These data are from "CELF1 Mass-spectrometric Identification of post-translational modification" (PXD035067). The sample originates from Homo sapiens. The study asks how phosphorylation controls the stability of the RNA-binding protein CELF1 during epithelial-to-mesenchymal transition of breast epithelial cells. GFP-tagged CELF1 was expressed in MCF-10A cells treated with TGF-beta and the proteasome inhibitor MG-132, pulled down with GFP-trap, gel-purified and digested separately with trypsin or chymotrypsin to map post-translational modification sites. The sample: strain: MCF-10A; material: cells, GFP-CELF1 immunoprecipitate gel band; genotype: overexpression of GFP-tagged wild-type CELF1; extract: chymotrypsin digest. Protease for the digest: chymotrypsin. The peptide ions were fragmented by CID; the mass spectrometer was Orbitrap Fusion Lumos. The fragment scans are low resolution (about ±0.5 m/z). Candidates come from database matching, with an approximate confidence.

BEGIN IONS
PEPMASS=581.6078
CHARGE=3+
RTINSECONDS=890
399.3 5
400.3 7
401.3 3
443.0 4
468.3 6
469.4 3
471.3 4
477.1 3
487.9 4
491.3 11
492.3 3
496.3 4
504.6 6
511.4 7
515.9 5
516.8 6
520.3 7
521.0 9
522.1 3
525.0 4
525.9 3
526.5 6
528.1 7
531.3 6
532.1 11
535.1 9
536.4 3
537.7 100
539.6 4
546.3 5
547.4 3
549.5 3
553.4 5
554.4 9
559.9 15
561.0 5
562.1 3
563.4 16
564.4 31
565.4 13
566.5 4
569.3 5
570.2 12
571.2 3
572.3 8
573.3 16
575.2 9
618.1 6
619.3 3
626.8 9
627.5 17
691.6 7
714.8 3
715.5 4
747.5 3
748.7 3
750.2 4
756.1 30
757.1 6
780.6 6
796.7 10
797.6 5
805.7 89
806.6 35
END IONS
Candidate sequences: {"GAQGPKGGSGSGPTIEEVD": "secure"}
Modified residues: none
Precursor mass error: -5.9 ppm
Intensity explained: 25%
Bonds covered: 4 of 18
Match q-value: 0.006
From protein: Heat shock 70 kDa protein 1A (HSPA1A, P0DMV8)
Precursor neutral mass: 1741.802 Da
Assignments:
  491.3 y4
  570.2 b14^2+
  626.8 b15^2+
  756.1 b17^2+
  805.7 b18^2+
  796.7 b18-H2O^2+
  492.3 y4 iso1